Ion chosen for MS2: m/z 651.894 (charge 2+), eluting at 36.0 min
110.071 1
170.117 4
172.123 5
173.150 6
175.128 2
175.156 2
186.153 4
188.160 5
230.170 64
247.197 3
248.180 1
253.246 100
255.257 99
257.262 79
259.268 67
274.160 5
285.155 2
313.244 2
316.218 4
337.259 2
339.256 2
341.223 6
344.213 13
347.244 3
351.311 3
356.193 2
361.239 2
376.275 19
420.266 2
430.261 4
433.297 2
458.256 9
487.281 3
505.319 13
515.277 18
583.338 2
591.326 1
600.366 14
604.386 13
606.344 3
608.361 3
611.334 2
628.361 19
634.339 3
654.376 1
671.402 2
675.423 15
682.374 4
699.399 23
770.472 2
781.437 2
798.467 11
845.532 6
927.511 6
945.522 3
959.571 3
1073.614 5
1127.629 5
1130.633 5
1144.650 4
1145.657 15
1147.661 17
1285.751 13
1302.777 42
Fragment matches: 376.275 is y1 +K(+229.16), 505.319 is y2 +E, 604.386 is y3 +V, 675.423 is y4 +A, 845.532 is y6 +GL, 959.571 is y7 +N, 344.213 is b1 +(+229.16)-N, 458.256 is b2 +N, 515.277 is b3 +G, 628.361 is b4 +L, 699.399 is b5 +A, 798.467 is b6 +V, 927.511 is b7 +E, 611.334 is b4-NH3, 682.374 is b5-NH3, 781.437 is b6-NH3, 316.218 is a1, 430.261 is a2, 487.281 is a3, 600.366 is a4, 671.402 is a5, 770.472 is a6, 1302.777 is parent, 285.155 is internal NGL, 356.193 is internal NGLA, 230.170 is intact tag
First choice: (+229.16)-NNGLAVEK(+229.16)
Conf.: almost certain
Formula: C51[13C]8H101N13[15N]2O17
Cleavages seen: 7 of 7
Neutral mass: 1301.773 Da
Residues the ladder does not order: none

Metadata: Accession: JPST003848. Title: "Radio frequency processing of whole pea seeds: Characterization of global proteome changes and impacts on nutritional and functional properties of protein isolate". Organism: Lathyrus oleraceus subsp. oleraceus. Experimental condition: material: seed protein isolate. Digestion was done with trypsin. Note that the instrument was Q Exactive.